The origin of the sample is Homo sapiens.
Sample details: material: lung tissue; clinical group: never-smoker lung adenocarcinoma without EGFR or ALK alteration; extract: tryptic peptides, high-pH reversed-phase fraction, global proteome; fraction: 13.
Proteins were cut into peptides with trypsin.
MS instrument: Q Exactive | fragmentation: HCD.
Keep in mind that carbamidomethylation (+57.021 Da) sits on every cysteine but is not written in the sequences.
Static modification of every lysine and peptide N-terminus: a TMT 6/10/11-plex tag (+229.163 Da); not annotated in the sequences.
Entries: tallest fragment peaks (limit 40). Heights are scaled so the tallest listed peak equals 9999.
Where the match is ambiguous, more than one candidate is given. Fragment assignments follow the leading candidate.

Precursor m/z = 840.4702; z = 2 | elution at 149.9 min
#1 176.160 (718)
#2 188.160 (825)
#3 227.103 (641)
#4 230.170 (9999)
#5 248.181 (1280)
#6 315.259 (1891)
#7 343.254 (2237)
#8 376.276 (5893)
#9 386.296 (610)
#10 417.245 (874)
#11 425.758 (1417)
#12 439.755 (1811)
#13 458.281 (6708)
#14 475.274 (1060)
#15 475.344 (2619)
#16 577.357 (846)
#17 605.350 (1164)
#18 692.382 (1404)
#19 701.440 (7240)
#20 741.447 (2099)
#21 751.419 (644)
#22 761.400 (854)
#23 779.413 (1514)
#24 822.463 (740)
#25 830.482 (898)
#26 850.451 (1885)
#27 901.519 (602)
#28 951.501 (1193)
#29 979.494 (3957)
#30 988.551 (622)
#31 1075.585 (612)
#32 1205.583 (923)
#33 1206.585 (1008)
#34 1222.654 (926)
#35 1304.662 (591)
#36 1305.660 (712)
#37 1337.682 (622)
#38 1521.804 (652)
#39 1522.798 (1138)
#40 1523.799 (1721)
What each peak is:
m/z 376.276: y1 +K
m/z 475.344: y2 +V
m/z 701.440: y4 +PE
m/z 830.482: y5 +E
m/z 901.519: y6 +A
m/z 988.551: y7 +S
m/z 1075.585: y8 +S
m/z 1222.654: y9 +F
m/z 1337.682: y10 +D
m/z 343.254: b1 +L
m/z 458.281: b2 +D
m/z 605.350: b3 +F
m/z 692.382: b4 +S
m/z 779.413: b5 +S
m/z 850.451: b6 +A
m/z 979.494: b7 +E
m/z 1205.583: b9 +PE
m/z 1304.662: b10 +V
m/z 761.400: b5-H2O
m/z 315.259: a1
m/z 577.357: a3
m/z 751.419: a5
m/z 951.501: a7
m/z 227.103: int(EP)
m/z 230.170: intact tag
m/z 1206.585: b9 iso1
m/z 1305.660: b10 iso1
Candidate sequences:
1. LDFSSAEPEVK [firm]
Modified residues: only the fixed ones
Molecular formula: C70[13C]8H124N14[15N]2O24
Precursor mass error: +4.5 ppm
Share of listed intensity explained: 80%
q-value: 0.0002
Source protein: Dedicator of cytokinesis protein 9 (DOCK9, Q9BZ29)
Protein positions: 348-358
Species: Homo sapiens
Neutral mass: 1678.926 Da
Stretches of unproven order: P8-E9